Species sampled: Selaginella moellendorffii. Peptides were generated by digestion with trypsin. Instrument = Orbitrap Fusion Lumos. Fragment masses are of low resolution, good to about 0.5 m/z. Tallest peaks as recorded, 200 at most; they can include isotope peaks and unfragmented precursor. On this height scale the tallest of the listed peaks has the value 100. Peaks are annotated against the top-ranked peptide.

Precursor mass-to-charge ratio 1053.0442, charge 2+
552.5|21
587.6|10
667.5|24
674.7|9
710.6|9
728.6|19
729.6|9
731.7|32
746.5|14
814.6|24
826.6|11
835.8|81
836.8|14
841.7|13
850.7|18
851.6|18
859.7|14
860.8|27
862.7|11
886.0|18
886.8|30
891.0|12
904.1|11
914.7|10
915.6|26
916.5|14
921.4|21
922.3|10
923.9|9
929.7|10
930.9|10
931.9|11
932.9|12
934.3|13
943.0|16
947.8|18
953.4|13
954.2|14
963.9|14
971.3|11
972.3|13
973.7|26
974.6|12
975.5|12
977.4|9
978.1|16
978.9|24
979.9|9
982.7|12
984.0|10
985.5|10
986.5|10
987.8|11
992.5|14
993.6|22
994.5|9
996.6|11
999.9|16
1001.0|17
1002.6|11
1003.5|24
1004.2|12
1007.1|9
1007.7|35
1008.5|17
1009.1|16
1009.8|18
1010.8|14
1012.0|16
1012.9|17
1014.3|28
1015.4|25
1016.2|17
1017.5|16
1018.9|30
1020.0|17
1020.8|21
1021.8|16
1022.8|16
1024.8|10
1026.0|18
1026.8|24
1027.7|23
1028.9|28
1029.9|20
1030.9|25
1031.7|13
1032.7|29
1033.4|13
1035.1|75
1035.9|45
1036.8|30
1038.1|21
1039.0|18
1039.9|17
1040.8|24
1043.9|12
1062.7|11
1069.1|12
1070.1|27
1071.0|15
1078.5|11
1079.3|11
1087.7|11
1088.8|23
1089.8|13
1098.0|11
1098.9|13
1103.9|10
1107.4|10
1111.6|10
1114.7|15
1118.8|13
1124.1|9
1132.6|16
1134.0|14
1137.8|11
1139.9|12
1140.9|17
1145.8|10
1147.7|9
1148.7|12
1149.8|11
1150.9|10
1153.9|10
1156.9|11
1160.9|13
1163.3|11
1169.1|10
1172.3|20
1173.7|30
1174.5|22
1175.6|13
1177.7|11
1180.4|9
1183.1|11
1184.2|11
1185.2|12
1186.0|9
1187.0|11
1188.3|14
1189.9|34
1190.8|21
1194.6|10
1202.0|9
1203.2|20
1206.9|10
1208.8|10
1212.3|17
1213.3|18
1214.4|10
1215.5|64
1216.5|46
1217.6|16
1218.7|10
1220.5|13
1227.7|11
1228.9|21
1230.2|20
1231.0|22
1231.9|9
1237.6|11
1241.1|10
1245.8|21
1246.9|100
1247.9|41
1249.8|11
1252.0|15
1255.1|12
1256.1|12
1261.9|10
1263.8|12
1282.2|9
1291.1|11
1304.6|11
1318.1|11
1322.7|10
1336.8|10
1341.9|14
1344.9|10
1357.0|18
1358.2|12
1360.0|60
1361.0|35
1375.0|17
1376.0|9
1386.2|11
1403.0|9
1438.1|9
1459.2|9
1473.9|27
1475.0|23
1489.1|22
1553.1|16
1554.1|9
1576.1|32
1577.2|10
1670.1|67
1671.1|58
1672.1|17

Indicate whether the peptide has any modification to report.
No reportable modification.

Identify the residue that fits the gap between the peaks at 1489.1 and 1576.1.
gap=87.0; residue=serine (S); residue mass=87.0

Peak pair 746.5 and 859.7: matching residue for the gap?
The match is leucine or isoleucine (L/I): gap 113.2, residue mass 113.1.

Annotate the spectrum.
587.6 [y5], 674.7 [y6 +S], 731.7 [y7 +G], 860.8 [y8 +E], 1088.8 [y10 +DL], 1189.9 [y11 +T], 1246.9 [y12 +G], 1360.0 [y13 +L], 1489.1 [y14 +E], 1576.1 [y15 +S], 746.5 [b6], 859.7 [b7 +L], 1245.8 [b11], 841.7 [b7-18], 1114.7 [b10-18], 1089.8 [y10+i], 1190.8 [y11+i], 1247.9 [y12+i], 1361.0 [y13+i], 1577.2 [y15+i]

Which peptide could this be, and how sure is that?
#1 WTEISELGTDLEGSTVLVR: confident

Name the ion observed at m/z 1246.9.
The peak at m/z 1246.9 is the ion y12, which here means the last 12 residues (GTDLEGSTVLVR), charge 1+.